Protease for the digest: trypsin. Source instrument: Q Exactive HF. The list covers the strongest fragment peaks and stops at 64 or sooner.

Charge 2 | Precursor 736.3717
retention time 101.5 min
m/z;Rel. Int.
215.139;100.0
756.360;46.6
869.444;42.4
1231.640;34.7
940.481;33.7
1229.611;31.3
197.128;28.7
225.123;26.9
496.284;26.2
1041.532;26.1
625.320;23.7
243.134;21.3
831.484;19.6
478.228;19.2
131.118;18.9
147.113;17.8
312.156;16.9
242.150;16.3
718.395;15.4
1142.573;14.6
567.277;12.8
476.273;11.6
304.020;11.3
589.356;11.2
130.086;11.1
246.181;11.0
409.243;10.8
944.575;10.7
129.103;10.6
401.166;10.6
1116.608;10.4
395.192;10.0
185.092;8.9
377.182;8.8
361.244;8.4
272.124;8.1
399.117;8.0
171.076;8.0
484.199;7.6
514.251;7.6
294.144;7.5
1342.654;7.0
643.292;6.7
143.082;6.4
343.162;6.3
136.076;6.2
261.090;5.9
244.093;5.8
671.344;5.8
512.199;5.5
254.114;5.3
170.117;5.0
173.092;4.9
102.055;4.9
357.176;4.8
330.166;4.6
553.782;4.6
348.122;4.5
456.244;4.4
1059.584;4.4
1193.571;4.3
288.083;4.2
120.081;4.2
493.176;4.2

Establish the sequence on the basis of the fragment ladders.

Precursor: m/z 736.3717; charge: 2+; neutral mass: 1470.729 Da.

y series read C-terminus first; origin at water plus a proton (19.018):
y1 147.113: +128.095 = K
y2 246.181: +99.068 = V
y3 409.243: +163.062 = Y
y5 625.320: +216.077 = a gap, perhaps D + T, or E + S
y6 756.360: +131.040 = M
y7 869.444: +113.084 = L/I
y8 940.481: +71.037 = A
y9 1041.532: +101.051 = T
y10 1142.573: +101.041 = T
y11 1229.611: +87.038 = S
From the last y ion up to MH+: 242.13 = a gap, perhaps E + L/I, or K + N

b ladder, starting at 1.007 for a proton, read from the N-terminus:
b2 243.134: +242.127 = a gap, perhaps E + L/I, or K + N
b3 330.166: +87.032 = S

These singly charged ions give only part of the sequence: [242.127]STTALM[216.077]YVK. L stands for leucine or isoleucine, which have the same mass.

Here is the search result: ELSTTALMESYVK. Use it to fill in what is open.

EL accounts for the 242.127 gap (calc. 242.127).
ES accounts for the 216.077 gap (calc. 216.075).
Its calculated mass is 1470.728 Da, and the precursor gives 1470.729.

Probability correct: 99%
Ion assignments:
- 215.139: a2+
- 756.360: y6+
- 869.444: y7+
- 940.481: y8+
- 1229.611: y11+
- 225.123: b2-H2O+
- 1041.532: y9+
- 625.320: y5+
- 243.134: b2+
- 147.113: y1+
- 312.156: b3-H2O+
- 1142.573: y10+
- 130.086: y1-NH3+
- 246.181: y2+
- 409.243: y3+
- 129.103: y1-H2O+
- 514.251: b5-H2O+
- 136.076: Imm-Y
- 261.090: internal-ME
- 173.092: internal-TA
- 102.055: a1+
- 330.166: b3+
- 348.122: internal-MES
Likely co-fragmented peptide: LQDGDIIEIDTLK [z=2] - b2+ 242.150, b3+ 357.176, y3+ 361.244, y4+ 476.273, y5+ 589.356, y6+ 718.395, y7+ 831.484, y10+ 1116.608, y11+ 1231.640